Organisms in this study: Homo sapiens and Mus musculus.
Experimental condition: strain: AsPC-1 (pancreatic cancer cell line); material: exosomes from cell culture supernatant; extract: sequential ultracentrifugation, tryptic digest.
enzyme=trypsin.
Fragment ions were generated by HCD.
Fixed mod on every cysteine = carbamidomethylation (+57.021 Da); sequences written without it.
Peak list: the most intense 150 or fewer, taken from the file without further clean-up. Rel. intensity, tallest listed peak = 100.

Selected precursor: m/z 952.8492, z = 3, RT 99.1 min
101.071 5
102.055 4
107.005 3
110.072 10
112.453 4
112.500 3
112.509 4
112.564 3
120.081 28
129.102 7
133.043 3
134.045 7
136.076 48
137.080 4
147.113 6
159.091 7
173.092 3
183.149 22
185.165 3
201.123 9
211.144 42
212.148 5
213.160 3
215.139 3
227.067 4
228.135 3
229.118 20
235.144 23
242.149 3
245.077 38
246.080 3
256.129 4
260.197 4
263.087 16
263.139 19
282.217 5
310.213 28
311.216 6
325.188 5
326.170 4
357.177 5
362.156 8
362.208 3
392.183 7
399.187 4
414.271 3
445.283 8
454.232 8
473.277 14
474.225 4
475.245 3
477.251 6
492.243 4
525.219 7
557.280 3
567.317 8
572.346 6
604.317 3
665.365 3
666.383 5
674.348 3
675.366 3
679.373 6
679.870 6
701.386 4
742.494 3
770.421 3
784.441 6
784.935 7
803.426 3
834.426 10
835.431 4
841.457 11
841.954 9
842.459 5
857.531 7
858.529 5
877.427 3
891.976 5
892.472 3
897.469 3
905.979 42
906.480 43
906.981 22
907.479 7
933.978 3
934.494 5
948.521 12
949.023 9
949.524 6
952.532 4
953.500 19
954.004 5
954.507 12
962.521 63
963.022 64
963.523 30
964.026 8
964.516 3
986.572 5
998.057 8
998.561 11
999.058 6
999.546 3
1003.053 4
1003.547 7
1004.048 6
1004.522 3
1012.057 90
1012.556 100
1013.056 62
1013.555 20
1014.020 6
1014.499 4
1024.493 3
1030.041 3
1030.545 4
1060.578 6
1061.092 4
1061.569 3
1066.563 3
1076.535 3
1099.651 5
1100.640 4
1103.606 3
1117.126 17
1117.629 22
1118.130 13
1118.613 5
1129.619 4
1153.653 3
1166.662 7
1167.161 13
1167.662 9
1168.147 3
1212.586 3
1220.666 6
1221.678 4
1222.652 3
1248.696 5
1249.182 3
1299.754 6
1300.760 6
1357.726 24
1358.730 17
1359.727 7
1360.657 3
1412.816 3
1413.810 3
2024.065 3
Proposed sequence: FRIVLLDESFHPLNELVPLVYVED (prob. 0.99)
Formula: C135H206N30O38 | Source protein: Alpha-2-macroglobulin (A2M, Q7SIH1) | Position in protein: 146-169 | Protein's organism: Bos taurus | Precursor neutral mass: 2855.526 Da
Ion assignments: E immonium = 102.055, H immonium = 110.072, F immonium = 120.081, y(1) = 134.045, Y immonium = 136.076, Y immonium+i = 137.080, int. PL-CO = 183.149, int. IV-CO = 185.165, int. LD-CO = 201.123, int. PL = 211.144, int. PL+i = 212.148, int. IV = 213.160, int. LN = 228.135, int. LD = 229.118, int. VY-CO = 235.144, y(2)-H2O = 245.077, y(2)-H2O+i = 246.080, y(2) = 263.087, int. VY = 263.139, int. LVP = 310.213, int. LVP+i = 311.216, int. PLN = 325.188, int. LNE = 357.177, y(3) = 362.156, int. VYV = 362.208, int. YVE = 392.183, int. PLNE = 454.232, int. PLVY = 473.277, y(4) = 525.219, int. PLNEL = 567.317, int. PLVYV = 572.346, int. PLNELV = 666.383, b(11)(2+) = 679.373, b(11)(2+)+i = 679.870, int. PLVYVE = 701.386, b(6) = 742.494, b(13)(2+) = 784.441, y(7) = 834.426, y(7)+i = 835.431, b(14)(2+) = 841.457, b(14)(2+)+i = 841.954, b(14)(2+)+2i = 842.459, b(7) = 857.531, b(7)+i = 858.529, b(15)-NH3(2+) = 897.469, b(15)(2+) = 905.979, b(15)(2+)+i = 906.480, b(15)(2+)+2i = 906.981, b(15)(2+)+3i = 907.479, b(16)(2+) = 962.521, b(16)(2+)+i = 963.022, b(16)(2+)+2i = 963.523, b(16)(2+)+3i = 964.026, b(8) = 986.572, b(17)-H2O(2+) = 1003.053, b(17)-NH3(2+) = 1003.547, b(17)-NH3(2+)+i = 1004.048, b(17)(2+) = 1012.057, b(17)(2+)+i = 1012.556, b(17)(2+)+2i = 1013.056, b(17)(2+)+3i = 1013.555, b(18)(2+) = 1060.578, b(19)(2+) = 1117.126, b(19)(2+)+i = 1117.629, b(19)(2+)+2i = 1118.130, b(20)(2+) = 1166.662, b(20)(2+)+i = 1167.161, b(20)(2+)+2i = 1167.662, b(10) = 1220.666, b(10)+i = 1221.678, b(11) = 1357.726, b(11)+i = 1358.730, b(11)+2i = 1359.727